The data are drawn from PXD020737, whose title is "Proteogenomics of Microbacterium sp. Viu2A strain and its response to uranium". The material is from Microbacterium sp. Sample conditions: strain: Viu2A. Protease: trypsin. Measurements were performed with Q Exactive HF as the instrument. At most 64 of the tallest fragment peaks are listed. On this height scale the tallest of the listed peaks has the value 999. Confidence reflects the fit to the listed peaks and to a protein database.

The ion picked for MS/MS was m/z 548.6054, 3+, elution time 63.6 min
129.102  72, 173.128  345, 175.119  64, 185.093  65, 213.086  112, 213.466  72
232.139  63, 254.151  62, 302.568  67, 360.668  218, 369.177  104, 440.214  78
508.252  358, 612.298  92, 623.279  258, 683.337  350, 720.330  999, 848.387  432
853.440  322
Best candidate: KDPGVDALGAPDFEGR (prob. 99%)
Modifications: none; Matched intensity: 87%; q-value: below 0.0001; Observed mass: 1642.794 Da; Order not shown by the fragments: K1-D6, F13-E14
Ions assigned: 175.119 y1 +R; 232.139 y2 +G; 508.252 y4 +FE; 623.279 y5 +D; 720.330 y6 +P; 360.668 y6++; 848.387 y8 +GA; 612.298 b6; 683.337 b7 +A; 853.440 b9 +LG; 185.093 internal DP-CO; 213.086 internal DP; 254.151 internal PGV; 369.177 internal DPGV; 440.214 internal PGVDA